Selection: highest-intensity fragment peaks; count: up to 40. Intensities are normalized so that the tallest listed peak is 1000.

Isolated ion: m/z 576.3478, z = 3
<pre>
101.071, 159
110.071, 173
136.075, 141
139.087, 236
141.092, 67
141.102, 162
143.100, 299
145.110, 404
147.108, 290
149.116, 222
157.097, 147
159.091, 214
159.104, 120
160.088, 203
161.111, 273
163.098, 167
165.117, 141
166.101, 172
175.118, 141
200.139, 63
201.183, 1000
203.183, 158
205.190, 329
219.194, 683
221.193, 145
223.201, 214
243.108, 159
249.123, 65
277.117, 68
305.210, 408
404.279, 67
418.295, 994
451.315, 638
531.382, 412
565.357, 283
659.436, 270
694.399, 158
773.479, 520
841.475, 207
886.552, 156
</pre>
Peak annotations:
451.315	y1
565.357	y2
694.399	y3
841.475	y4
418.295	b1
531.382	b2
659.436	b3
773.479	b4
886.552	b5
101.071	imm Q
305.210	tag ion
Assignment: [iTRAQ8plex]-LIQNIFENK[iTRAQ8plex]
P(correct): 0.99
Next best: nothing close
Mods: an iTRAQ 8-plex tag on the N-terminus and an iTRAQ 8-plex tag on K9
Formula: C65[13C]14H131N19[15N]2O21
Intensity explained: 39%
Bond coverage: 8 of 8
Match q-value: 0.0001
Residues whose order the peaks leave open: none

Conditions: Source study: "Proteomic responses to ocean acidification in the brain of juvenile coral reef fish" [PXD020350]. Organism(s): Acanthochromis polyacanthus. The sample: material: whole brain; time: juvenile, 5 weeks old; extract: protein, tryptic peptides, SCX fractionated; mixed channels: control and elevated CO2 (short-term, long-term, inter-generational) for sensitive and tolerant parental phenotypes. Protein digestion was performed with trypsin. For these measurements the instrument was Q Exactive HF.